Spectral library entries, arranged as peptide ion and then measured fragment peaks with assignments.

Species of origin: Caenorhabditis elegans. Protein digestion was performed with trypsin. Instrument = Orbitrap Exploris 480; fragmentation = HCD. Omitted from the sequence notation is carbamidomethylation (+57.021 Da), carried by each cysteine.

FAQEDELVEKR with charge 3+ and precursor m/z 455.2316
120.080|98 [immonium F]; 129.102|10
130.086|3; 131.329|3
147.112|4; 164.002|3
164.081|100; 171.462|2
173.090|2; 173.128|3
175.118|9 [y1]; 183.076|5
185.163|4; 191.117|25 [a2]
192.076|38; 200.103|10 [internal AQ]
219.113|6 [b2]; 241.079|3
245.075|6 [internal ED]; 303.212|13 [y2]
305.182|9; 306.180|3
314.171|4; 323.188|3
356.109|3; 366.226|3
378.225|4 [y6-H2O²⁺]; 387.226|4 [y6²⁺]
404.246|7; 432.257|14 [y3]
433.252|4; 444.743|5 [y7²⁺]
448.568|4; 485.147|3
488.285|3; 500.257|5 [y8-H2O²⁺]
509.263|7 [y8²⁺]; 514.776|3
523.270|3; 531.320|16 [y4]
533.293|7; 555.281|3
555.775|5; 564.286|15 [y9-H2O²⁺]
564.783|27 [y9-NH3²⁺]; 573.292|5 [y9²⁺]
585.336|4; 591.289|6
604.331|17; 608.810|8 [y10²⁺]
644.403|8 [y5]; 699.398|3
710.379|3; 717.411|64
773.454|6 [y6]; 778.363|3
888.473|10 [y7]; 1017.528|13 [y8]
1126.805|3
Confidence in the match: very high